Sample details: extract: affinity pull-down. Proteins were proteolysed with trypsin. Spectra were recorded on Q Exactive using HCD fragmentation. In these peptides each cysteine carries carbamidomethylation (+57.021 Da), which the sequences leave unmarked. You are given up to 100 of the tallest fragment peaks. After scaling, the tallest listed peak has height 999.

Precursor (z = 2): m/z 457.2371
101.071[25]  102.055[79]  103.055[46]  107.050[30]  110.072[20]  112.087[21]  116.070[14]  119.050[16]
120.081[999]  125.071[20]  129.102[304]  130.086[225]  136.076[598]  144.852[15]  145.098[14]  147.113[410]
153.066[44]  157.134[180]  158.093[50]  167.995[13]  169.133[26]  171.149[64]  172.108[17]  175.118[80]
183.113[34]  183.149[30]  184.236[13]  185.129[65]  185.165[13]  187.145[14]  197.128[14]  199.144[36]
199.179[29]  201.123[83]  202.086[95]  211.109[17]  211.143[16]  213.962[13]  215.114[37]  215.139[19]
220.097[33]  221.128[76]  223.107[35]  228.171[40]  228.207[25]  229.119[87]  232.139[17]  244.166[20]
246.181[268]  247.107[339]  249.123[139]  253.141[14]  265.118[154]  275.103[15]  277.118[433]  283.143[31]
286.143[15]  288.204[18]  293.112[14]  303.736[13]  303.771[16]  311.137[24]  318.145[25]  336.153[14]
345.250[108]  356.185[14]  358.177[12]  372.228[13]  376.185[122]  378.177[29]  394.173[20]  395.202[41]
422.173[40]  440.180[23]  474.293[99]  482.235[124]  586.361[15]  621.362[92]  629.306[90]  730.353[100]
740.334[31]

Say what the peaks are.
120.08 -> imm F, 136.08 -> imm Y, 277.12 -> int(FE), 147.11 -> y1, 129.10 -> y1-18, 246.18 -> y2, 130.09 -> y1-17, 265.12 -> a2, 249.12 -> int(FE-28), 376.19 -> int(FEV), 345.25 -> y3, 474.29 -> y4, 621.36 -> y5, 229.12 -> int(EV), 201.12 -> int(EV-28), 102.06 -> a1, 171.15 -> int(VV-28), 422.17 -> b3-18, 228.17 -> y2-18, 199.14 -> int(VV), 283.14 -> int(YF-28), 311.14 -> int(YF), 440.18 -> b3, 211.11 -> int(EV-18), 275.10 -> b2-18, 293.11 -> b2, 358.18 -> int(FEV-18)

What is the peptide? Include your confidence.
EYFEVVK
Estimated confidence: 98%

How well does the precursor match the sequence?
The m/z calculates to 457.2369, so the error is +0.4 ppm.